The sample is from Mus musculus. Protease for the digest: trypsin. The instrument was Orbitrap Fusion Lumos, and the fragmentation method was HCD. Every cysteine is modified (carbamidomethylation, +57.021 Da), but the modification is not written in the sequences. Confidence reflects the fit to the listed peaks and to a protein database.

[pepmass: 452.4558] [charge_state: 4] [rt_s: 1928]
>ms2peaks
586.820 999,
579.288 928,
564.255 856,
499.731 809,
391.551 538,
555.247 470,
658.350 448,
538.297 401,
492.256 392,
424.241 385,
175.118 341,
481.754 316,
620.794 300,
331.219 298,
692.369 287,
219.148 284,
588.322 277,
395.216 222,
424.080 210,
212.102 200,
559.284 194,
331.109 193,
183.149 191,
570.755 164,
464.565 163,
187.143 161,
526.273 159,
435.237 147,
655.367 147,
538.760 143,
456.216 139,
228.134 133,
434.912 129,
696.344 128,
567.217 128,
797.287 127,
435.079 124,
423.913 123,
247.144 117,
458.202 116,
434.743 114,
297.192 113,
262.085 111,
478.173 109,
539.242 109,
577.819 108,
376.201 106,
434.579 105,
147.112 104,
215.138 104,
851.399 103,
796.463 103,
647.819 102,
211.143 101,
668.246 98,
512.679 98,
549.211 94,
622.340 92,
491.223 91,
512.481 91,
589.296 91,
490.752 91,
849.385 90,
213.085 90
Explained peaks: {"y9^2+": 564.26, "y8^2+": 499.73, "y9-H2O^2+": 555.25, "y1": 175.12, "y10^2+": 620.79, "y2": 331.22, "b3-H2O": 331.11, "y4-NH3": 526.27, "y7^2+": 456.22, "b5": 567.22, "b2": 262.09, "b4-H2O": 478.17, "y6^2+": 376.20, "b5-H2O": 549.21, "y8-NH3^2+": 491.22}
Leading candidate: CTSFALESCAHPDRR (confidence 99%)
PTMs: only the fixed ones; Calculated mass: 1805.7937 Da; Cleavages seen: 8 of 14; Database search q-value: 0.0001; Source protein: Protein-cysteine N-palmitoyltransferase HHAT-like protein (Hhatl, Q9D1G3); Organism: Mus musculus
Likely also present: GGPLSGPYR (2+), giving b3 212.10, y3 435.24, y4 492.26, y5 579.29, y6 692.37